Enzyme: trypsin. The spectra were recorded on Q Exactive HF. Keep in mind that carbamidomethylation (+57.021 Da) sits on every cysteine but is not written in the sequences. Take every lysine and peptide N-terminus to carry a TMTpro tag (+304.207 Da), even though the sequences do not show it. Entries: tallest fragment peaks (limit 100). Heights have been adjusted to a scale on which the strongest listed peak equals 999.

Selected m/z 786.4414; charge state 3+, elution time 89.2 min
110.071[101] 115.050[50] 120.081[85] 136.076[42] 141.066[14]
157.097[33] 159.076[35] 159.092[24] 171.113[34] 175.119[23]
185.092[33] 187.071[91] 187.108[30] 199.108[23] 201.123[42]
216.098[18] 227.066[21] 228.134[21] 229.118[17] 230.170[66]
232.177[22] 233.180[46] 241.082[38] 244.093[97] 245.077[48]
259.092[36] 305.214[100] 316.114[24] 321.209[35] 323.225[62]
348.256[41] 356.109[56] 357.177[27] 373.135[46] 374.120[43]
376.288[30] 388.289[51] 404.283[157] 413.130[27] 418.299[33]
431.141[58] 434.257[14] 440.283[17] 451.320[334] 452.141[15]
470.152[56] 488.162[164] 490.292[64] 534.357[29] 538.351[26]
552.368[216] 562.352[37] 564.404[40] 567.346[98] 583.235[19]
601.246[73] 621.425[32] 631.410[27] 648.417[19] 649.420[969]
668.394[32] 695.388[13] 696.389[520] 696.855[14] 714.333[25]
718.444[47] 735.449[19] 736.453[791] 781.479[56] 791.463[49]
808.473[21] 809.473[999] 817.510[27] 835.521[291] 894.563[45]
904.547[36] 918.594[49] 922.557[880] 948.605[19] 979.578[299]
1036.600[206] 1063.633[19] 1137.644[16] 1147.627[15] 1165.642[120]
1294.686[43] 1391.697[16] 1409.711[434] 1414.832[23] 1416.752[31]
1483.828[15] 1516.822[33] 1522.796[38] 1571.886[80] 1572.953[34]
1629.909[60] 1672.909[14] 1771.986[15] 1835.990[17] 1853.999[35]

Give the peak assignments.
451.320: y1 | 552.368: y2 | 649.420: y3 | 736.453: y4 | 835.521: y5 | 948.605: y6 | 1063.633: y7 | 404.283: b1 | 567.346: b2 | 696.389: b3 | 809.473: b4 | 922.557: b5 | 979.578: b6 | 1036.600: b7 | 1165.642: b8 | 1294.686: b9 | 1409.711: b10 | 1522.796: b11 | 534.357: y2-H2O | 631.410: y3-H2O | 718.444: y4-H2O | 817.510: y5-H2O | 791.463: b4-H2O | 904.547: b5-H2O | 1147.627: b8-H2O | 1391.697: b10-H2O | 376.288: a1 | 668.394: a3 | 781.479: a4 | 894.563: a5 | 1137.644: a8 | 115.050: GG internal | 157.097: SP-CO internal | 159.076: GE-CO internal | 171.113: LG internal | 185.092: SP internal | 187.071: GE internal | 187.108: VS internal | 199.108: PT internal | 201.123: DI-CO internal | 227.066: ED-H2O internal | 228.134: LGG internal | 229.118: DI internal | 241.082: EE-H2O internal | 244.093: GGE internal | 245.077: ED internal | 259.092: EE internal | 316.114: GEE internal | 356.109: EED-H2O internal | 357.177: LGGE internal | 373.135: GGEE internal | 374.120: EED internal | 431.141: GEED internal | 136.076: imm Y | 305.214: intact tag

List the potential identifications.
1. VYELLGGEEDIVSPTK, 0.99

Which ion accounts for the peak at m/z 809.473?
That's b4 at m/z 809.473, in other words the first 4 residues (VYEL), charge 1+.

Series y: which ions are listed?
y1, y2, y3, y4, y5, y6 and y7.

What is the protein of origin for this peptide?
FYVE, RhoGEF and PH domain-containing protein 1 (Fgd1, A0A8I5ZMG2), residues 575 to 590.

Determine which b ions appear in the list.
b1, b2, b3, b4, b5, b6, b7, b8, b9, b10 and b11.